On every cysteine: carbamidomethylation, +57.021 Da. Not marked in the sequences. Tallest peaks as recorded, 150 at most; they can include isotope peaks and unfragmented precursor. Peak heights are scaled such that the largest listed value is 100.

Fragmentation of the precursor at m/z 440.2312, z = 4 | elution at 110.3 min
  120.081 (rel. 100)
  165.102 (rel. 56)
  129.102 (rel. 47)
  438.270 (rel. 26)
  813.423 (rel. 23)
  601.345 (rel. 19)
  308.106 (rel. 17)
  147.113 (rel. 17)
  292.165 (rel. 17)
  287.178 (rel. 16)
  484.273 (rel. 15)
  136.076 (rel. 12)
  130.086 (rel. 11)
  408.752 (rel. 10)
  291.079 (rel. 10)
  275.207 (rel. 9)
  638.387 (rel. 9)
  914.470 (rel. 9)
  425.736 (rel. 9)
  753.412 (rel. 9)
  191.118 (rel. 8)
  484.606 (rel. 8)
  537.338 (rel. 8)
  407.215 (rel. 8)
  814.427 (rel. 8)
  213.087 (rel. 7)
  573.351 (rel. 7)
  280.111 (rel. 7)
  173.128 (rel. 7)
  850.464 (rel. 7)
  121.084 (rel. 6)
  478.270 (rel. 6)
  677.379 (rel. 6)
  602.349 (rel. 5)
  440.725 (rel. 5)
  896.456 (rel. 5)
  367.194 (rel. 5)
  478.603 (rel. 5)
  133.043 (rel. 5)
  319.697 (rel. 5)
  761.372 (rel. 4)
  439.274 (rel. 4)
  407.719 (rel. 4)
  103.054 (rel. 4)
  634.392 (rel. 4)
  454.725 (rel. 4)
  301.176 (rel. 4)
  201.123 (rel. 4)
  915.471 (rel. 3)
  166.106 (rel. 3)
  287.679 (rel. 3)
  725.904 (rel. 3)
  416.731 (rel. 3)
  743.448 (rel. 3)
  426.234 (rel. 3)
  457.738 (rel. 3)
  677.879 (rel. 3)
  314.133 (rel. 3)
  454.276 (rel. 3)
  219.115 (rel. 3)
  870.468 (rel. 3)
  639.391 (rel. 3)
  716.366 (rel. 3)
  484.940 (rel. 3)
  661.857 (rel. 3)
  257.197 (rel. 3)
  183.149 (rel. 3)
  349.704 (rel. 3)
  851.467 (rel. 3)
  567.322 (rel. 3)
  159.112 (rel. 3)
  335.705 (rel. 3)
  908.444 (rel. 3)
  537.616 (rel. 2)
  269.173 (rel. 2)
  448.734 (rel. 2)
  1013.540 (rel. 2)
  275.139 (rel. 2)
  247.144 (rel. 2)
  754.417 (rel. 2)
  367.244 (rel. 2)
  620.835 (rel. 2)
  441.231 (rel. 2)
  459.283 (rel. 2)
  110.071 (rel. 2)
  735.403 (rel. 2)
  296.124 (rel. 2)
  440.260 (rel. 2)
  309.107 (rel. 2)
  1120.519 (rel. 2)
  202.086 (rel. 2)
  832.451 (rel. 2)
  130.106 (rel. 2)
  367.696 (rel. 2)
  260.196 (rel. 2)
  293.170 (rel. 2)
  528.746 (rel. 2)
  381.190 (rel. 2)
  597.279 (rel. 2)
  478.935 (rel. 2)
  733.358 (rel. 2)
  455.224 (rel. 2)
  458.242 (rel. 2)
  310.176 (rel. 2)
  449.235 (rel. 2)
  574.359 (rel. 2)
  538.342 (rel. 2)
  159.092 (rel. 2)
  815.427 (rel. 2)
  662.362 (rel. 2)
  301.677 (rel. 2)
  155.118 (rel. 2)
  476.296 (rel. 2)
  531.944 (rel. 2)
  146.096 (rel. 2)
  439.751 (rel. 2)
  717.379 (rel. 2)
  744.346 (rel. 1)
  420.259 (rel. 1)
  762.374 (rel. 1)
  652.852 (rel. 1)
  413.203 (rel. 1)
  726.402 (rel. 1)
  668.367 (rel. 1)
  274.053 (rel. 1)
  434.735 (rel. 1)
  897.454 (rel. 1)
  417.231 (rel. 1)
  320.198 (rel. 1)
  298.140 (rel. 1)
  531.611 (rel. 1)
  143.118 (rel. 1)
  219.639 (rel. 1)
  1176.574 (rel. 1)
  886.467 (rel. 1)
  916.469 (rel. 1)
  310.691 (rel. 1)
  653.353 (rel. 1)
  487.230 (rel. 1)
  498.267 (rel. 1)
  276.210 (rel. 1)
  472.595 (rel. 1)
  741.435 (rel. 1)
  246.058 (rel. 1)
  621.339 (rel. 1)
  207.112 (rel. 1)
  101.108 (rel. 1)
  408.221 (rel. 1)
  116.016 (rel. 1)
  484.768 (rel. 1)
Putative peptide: FCPLRSFPDTVYKK
Estimated probability: 0.99
Modified residues: only the fixed ones; Elemental formula: C82H124N20O21S; Error: -0.8 ppm; Matched intensity: 60%; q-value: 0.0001; Order not shown by the fragments: R5-S6
Fragment assignments: 147.113 is y1; 275.207 is y2; 438.270 is y3; 219.639 is y3++; 537.338 is y4; 269.173 is y4++; 638.387 is y5; 319.697 is y5++; 753.412 is y6; 850.464 is y7; 425.736 is y7++; 620.835 is y10++; 677.379 is y11++; 725.904 is y12++; 484.273 is y12+++; 537.616 is y13+++; 308.106 is b2; 761.372 is b6; 381.190 is b6++; 908.444 is b7; 454.725 is b7++; 1120.519 is b9; 129.102 is y1-H2O; 130.086 is y1-NH3; 257.197 is y2-H2O; 420.259 is y3-H2O; 310.691 is y5-H2O++; 735.403 is y6-H2O; 832.451 is y7-H2O; 416.731 is y7-H2O++; 668.367 is y11-H2O++; 744.346 is b6-NH3; 280.111 is a2; 173.128 is internal TV-CO; 201.123 is internal TV; 213.087 is internal PD; 292.165 is internal YK; 296.124 is internal PDT-H2O; 314.133 is internal PDT; 367.244 is internal PLR; 413.203 is internal PDTV; 454.276 is internal PLRS; 601.345 is internal PLRSF; 101.108 is imm. K; 120.081 is imm. F; 133.043 is imm. C(cam); 136.076 is imm. Y; 121.084 is imm. F M+1; 130.106 is y1-H2O M+1; 276.210 is y2 M+1; 293.170 is internal YK M+1; 309.107 is b2 M+1; 320.198 is y5++ M+1; 417.231 is y7-H2O++ M+1; 426.234 is y7++ M+1; 439.274 is y3 M+1; 455.224 is b7++ M+1; 484.606 is y12+++ M+1; 484.940 is y12+++ M+2; 538.342 is y4 M+1; 602.349 is internal PLRSF M+1; 621.339 is y10++ M+1; 639.391 is y5 M+1; 677.879 is y11++ M+1; 726.402 is y12++ M+1; 754.417 is y6 M+1; 762.374 is b6 M+1; 851.467 is y7 M+1

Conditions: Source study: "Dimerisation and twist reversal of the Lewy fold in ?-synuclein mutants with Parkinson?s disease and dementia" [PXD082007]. The sample material stems from Homo sapiens. Sample details: material: brain; extract: sarkosyl-insoluble fraction; method: label-free LC-MS/MS, Q Exactive Plus. The proteins underwent trypsin digestion. The fragmentation method was HCD.